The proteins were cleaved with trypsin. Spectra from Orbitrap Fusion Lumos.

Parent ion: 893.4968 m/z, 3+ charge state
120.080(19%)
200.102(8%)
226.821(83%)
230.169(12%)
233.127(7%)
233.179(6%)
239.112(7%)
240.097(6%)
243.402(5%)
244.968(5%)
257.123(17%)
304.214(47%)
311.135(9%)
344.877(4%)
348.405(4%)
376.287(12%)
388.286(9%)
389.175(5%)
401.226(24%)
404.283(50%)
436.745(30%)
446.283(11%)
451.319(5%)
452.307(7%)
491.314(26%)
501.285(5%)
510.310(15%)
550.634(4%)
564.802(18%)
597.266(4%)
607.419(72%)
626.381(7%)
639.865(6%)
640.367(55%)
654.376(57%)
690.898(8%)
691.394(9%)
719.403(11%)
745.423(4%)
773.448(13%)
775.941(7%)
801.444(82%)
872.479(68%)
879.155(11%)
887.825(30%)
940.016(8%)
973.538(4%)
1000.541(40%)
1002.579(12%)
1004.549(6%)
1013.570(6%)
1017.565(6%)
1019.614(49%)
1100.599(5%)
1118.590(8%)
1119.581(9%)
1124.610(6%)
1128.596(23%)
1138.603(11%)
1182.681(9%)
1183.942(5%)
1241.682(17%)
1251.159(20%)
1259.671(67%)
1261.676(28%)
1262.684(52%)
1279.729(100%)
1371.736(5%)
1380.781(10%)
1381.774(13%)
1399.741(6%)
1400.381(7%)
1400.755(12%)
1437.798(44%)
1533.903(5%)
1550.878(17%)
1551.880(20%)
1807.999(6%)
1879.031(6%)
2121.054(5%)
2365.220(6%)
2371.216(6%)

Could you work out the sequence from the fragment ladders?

The precursor's neutral mass is 2677.469 Da, given m/z 893.4968 and charge 3+.

y series, C-terminal residue first, counted from water plus a proton (19.018):
y2 607.419: +588.401 = a gap that fits K(+304.21) + R (order open)
y 1019.614: +412.195 = a stretch of undetermined residues
y 1182.681: +163.067 = Y
y 1279.729: +97.048 = P
y 1380.781: +101.052 = T
y 1437.798: +57.017 = G
y 1550.878: +113.080 = L/I
Mass difference, last y ion to MH+: 1127.60 = a stretch of undetermined residues

From a start of one proton (1.007), the b ions read from the N-terminal end:
b1 404.283: +403.276 = V with the terminal +304.21
b2 491.314: +87.031 = S
b3 654.376: +163.062 = Y
b4 801.444: +147.068 = F
b5 872.479: +71.035 = A
b6 1000.541: +128.062 = Q
b7 1128.596: +128.055 = Q
b8 1241.682: +113.086 = L/I
b10 1399.741: +158.059 = a gap that fits A + S, or G + T (order open)

Combined: [TMTpro]-VSYFAQQLGTPY<412.195><588.401>. These steps give only the mass of each gap. Mass does not tell L from I, so L stands for either.

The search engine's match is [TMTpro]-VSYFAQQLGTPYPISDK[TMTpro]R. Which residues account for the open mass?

412.195: PISD, 412.196 by calculation
588.401: K[TMTpro]R, 588.403 by calculation
Calculated mass 2677.472 Da; observed 2677.469 Da.

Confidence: near certain, 99%
Assignments:
- y8+, 1279.729
- b4+, 801.444
- y2+, 607.419
- b5+, 872.479
- b3+, 654.376
- y8++, 640.367
- b1+, 404.283
- y6+, 1019.614
- y2++, 304.214
- y10+, 1437.798
- b6+, 1000.541
- p-NH3+++, 887.825
- b2+, 491.314
- b7+, 1128.596
- y11+ isotope, 1551.880
- F immonium, 120.080
- b8+, 1241.682
- y11+, 1550.878
- int. QQ, 257.123
- y6++, 510.310
- a4+, 773.448
- y9+ isotope, 1381.774
- a1+, 376.287
- y6-NH3+, 1002.579
- y10++, 719.403
- y9+, 1380.781
- y7+, 1182.681
- y9++ isotope, 691.394
- y9++, 690.898
- int. AQ, 200.102
- y11++, 775.941
- a3+, 626.381
- b10+, 1399.741
- y15-NH3++, 1004.549
- a7+, 1100.599